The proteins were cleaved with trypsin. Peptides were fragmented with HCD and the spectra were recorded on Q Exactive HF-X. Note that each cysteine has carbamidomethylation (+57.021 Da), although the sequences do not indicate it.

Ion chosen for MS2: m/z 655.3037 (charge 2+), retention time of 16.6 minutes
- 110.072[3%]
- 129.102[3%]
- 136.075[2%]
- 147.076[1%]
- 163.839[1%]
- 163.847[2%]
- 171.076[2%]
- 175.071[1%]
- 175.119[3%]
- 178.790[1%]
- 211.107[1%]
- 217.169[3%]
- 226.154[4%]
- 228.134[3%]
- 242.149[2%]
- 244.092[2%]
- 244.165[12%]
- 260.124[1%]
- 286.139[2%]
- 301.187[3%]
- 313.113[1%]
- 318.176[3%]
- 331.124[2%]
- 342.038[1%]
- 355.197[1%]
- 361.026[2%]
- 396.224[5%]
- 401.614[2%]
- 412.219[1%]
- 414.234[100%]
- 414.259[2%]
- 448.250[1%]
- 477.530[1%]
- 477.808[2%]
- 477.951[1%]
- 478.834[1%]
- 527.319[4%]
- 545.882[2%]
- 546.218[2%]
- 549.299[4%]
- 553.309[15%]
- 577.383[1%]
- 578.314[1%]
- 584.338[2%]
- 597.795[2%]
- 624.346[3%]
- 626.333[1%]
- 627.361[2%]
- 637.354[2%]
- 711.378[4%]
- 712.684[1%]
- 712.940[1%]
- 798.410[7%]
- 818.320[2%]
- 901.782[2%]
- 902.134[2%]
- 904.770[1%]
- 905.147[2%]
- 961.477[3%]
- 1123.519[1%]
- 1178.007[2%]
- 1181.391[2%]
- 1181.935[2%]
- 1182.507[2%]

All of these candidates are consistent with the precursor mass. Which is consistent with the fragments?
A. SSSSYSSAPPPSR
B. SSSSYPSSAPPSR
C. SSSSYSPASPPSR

A fits best.

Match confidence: 99%
Ion assignments: immonium Y (136.075) | a2 (147.076) | b2 (175.071) | y1 (175.119) | b3-H2O (244.092) | b4-H2O (331.124) | y5 (553.309) | y6 (624.346) | y7 (711.378) | y8 (798.410) | y9 (961.477)